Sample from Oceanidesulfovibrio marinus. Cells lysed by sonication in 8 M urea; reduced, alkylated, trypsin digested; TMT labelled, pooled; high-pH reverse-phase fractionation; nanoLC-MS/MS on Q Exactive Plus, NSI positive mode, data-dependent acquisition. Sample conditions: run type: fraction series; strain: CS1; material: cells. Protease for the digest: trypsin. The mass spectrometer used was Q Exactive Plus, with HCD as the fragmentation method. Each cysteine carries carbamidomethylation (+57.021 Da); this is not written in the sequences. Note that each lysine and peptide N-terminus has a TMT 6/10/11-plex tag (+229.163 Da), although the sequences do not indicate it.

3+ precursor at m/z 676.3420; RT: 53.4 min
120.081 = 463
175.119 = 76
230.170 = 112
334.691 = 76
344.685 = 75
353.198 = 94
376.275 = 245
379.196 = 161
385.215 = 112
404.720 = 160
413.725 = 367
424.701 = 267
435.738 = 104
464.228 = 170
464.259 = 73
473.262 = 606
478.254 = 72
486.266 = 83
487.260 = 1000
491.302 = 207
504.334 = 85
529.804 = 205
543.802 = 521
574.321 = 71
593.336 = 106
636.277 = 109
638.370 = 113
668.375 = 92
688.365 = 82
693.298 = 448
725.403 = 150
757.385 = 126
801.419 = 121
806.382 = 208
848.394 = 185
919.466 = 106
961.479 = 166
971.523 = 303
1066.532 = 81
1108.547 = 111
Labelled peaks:
m/z 175.119: y1
m/z 464.228: y4
m/z 636.277: y6
m/z 693.298: y7
m/z 806.382: y8
m/z 919.466: y9
m/z 1066.532: y10
m/z 574.321: b3
m/z 688.365: b4
m/z 848.394: b5
m/z 961.479: b6
m/z 1108.547: b7
m/z 120.081: imm(F)
m/z 230.170: intact tag
Ranked matches: {"MNVNCLFLIGGDGTMR": 0.99}
PTMs: only the fixed ones; Elemental formula: C83[13C]4H144N23[15N]O25S3; Matched intensity: 30%; Backbone bonds with an ion: 10 of 15; Taxon: Oceanidesulfovibrio marinus